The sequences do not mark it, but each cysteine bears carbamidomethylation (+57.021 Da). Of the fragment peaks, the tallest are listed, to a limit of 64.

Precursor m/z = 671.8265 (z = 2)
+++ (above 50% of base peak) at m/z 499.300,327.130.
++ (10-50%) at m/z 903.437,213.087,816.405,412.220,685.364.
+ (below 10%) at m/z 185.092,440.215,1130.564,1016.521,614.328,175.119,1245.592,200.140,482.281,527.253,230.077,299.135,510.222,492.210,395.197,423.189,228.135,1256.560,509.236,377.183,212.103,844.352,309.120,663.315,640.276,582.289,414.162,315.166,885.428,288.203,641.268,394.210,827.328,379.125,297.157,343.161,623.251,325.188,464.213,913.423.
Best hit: PDNLSMADPNIR [99%]
PTMs: none | Elemental formula: C55H91N17O20S | Bonds covered: 10 of 11 | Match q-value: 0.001 | Protein match: Stimulator of interferon genes protein (STING1, Q86WV6) | Protein's organism: Homo sapiens | Measured neutral mass: 1341.638 Da
Peak labels: {"y1": 175.119, "a2": 185.092, "NL-28 internal": 200.140, "PN internal": 212.103, "b2": 213.087, "NL internal": 228.135, "DN internal": 230.077, "y2": 288.203, "NLS-18 internal": 297.157, "a3": 299.135, "b3-18": 309.120, "NLS internal": 315.166, "PNI internal": 325.188, "b3": 327.130, "DNL internal": 343.161, "a4": 412.220, "b4-17": 423.189, "b4": 440.215, "y4": 499.300, "b5-18": 509.236, "b5-17": 510.222, "y5": 614.328, "b6-18": 640.276, "precursor-17^2": 663.315, "y6": 685.364, "y7": 816.405, "b8-17": 827.328, "b8": 844.352, "y8-18": 885.428, "y8": 903.437, "y9": 1016.521, "y10": 1130.564, "y11": 1245.592}

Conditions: Sample species: Homo sapiens. Experimental condition: strain: BT-549; material: cells; genotype: Flag-STING expression; treatment: anti-Flag immunoprecipitation. Enzyme: trypsin. Measured on LTQ Orbitrap Elite (HCD).